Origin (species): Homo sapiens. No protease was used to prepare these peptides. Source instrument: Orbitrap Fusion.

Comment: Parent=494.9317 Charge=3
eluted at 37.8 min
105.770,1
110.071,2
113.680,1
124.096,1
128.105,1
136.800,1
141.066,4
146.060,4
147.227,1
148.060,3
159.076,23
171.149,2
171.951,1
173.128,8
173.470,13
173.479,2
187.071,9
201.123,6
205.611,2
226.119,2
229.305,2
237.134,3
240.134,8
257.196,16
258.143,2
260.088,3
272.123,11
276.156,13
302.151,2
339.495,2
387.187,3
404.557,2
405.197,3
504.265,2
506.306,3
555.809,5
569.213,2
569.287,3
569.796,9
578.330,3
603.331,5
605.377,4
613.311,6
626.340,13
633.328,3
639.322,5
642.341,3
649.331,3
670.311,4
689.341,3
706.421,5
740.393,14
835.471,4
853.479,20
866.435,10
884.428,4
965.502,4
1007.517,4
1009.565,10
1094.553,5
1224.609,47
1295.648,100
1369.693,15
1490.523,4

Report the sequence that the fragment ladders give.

For the precursor at m/z 494.9317 in charge state 3+, the neutral mass is 1481.773 Da.

Reading the y ions from the C-terminus, with water plus a proton (19.018) as the start:
y1 148.060: +129.042 = E
y2 276.156: +128.096 = K
y3 405.197: +129.041 = E
y4 504.265: +99.068 = V
y5 603.331: +99.066 = V
y6 740.393: +137.062 = H
y7 853.479: +113.086 = L/I
y ion 1009.565: +156.086 = a gap consistent with R, or G + V
y ion 1369.693: +360.128 = an open gap
Last y -> MH+ (whole peptide): 113.09 = L/I

From a start of one proton (1.007), the b ions read from the N-terminal end:
b2 201.123: +200.116 = a gap consistent with L/I + S, or T + V
b3 258.143: +57.020 = G

b 201.123 plus y 1369.693 differs from the neutral mass plus two protons by 87.03 = S
b 258.143 plus y 1009.565 differs from the neutral mass plus two protons by 216.08 = a gap consistent with C + L/I, or D + T, or E + S

What the steps support is LSG(216.08 Da)(156.086 Da)LHVVEKE; they leave the rest open. I and L are not distinguished.

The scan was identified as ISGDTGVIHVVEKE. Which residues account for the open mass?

The gap of 216.08 is DT, calculated 216.075.
The gap of 156.086 is GV, calculated 156.090.
Peptide mass: 1481.773 Da (calculated).

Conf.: 99%
Fragment annotation:
immonium H	110.071
y1	148.060
a2	173.128
b2	201.123
b3-H2O	240.134
b3	258.143
int SGD	260.088
y2	276.156
y3-H2O	387.187
y3	405.197
y4	504.265
y10++	555.809
y5	603.331
y12-NH3++	633.328
y6	740.393
y7-H2O	835.471
y7	853.479
y9	1009.565
y13	1369.693